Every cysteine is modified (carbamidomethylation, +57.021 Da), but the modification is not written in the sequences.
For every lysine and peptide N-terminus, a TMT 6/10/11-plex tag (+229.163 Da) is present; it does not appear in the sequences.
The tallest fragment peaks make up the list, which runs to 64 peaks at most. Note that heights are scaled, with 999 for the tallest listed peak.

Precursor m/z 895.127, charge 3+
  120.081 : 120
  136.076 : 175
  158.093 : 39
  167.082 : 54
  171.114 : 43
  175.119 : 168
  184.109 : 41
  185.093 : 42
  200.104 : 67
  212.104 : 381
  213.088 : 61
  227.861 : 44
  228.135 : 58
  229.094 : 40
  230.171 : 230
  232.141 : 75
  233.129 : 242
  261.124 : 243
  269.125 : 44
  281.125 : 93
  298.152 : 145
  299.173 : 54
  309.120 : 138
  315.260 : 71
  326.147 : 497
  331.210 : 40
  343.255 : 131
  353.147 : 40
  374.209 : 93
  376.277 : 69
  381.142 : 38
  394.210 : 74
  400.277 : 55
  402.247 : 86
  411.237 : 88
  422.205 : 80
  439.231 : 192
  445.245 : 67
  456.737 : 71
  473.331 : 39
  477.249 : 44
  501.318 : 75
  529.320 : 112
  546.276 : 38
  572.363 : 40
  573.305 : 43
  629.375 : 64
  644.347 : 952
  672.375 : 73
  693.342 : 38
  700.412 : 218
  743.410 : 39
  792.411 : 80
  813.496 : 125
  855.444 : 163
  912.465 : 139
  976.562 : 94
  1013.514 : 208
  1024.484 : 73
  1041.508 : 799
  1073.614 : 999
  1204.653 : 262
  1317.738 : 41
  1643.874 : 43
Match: IGEDPNGEPNNLMPYIAQVAVGR
Confidence: 0.99
Monoisotopic mass: 2682.3638 Da
Matched intensity: 84%
Backbone bonds with an ion: 19 of 22
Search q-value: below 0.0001
Precursor neutral mass: 2682.359 Da
Order not shown by the fragments: P5-N6, P9-N11
Fragment annotation:
175.12 y1
232.14 y2
331.21 y3
402.25 y4
501.32 y5
629.38 y6
700.41 y7
813.50 y8
976.56 y9
1073.61 y10
1204.65 y11
1317.74 y12
343.26 b1
400.28 b2
529.32 b3
644.35 b4
855.44 b6
912.47 b7
1041.51 b8
158.09 y1-NH3
1024.48 b8-NH3
315.26 a1
1013.51 a8
171.11 int(VA)
184.11 int(PN-CO)
185.09 int(DP-CO)
200.10 int(AQ)
212.10 int(PN)
213.09 int(DP)
228.14 int(NL)
229.09 int(NN)
233.13 int(PY-CO)
261.12 int(PY)
269.13 int(PNG)
299.17 int(AQV)
326.15 int(PNN)
374.21 int(PYI)
439.23 int(PNNL)
445.25 int(PYIA)
573.31 int(PYIAQ)
672.38 int(PYIAQV)
136.08 imm. Y
230.17 cleaved tag

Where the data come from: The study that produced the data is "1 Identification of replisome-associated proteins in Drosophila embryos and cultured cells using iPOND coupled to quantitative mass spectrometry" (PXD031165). Sample origin: Drosophila melanogaster. The sample: extract: iPOND streptavidin pull-down of EdU-labelled nascent chromatin; multiplexed conditions: EdU pulse and thymidine chase replicates. Protein cleavage by trypsin. Fragmented using HCD.